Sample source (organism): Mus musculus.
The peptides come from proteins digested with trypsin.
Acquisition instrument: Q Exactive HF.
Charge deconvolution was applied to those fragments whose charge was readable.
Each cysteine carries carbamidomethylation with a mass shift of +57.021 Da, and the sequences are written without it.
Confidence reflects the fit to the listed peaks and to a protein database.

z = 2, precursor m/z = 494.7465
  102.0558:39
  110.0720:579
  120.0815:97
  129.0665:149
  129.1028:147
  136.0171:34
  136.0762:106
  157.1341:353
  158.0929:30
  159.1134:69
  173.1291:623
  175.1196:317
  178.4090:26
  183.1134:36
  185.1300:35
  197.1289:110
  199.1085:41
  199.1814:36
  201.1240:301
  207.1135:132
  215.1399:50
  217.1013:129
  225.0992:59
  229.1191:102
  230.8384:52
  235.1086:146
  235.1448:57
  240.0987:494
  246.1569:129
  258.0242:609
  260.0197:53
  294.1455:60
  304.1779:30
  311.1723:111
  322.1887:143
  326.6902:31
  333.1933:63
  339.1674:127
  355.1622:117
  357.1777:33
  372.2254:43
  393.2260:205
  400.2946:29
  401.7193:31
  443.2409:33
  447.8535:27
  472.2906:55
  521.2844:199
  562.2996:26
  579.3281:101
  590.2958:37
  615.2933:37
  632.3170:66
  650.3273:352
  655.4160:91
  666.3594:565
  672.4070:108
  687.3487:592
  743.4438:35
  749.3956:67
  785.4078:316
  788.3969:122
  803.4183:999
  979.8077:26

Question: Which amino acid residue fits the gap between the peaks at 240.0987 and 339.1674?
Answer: Delta = 99.0687; match: valine (V) (residue mass 99.0684).

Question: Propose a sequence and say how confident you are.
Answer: (pyro)-QQVEQFAR, secure, 99%

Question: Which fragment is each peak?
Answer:
- b2, 240.0987
- y5, 650.3273
- y1, 175.1196
- y3, 393.2260
- y4, 521.2844
- y2, 246.1569
- b3, 339.1674
- a3, 311.1723
- immonium F, 120.0815
- y6, 749.3956
- y5-H2O, 632.3170
- immonium E, 102.0558
- internal QVE, 357.1777
- y1-NH3, 158.0929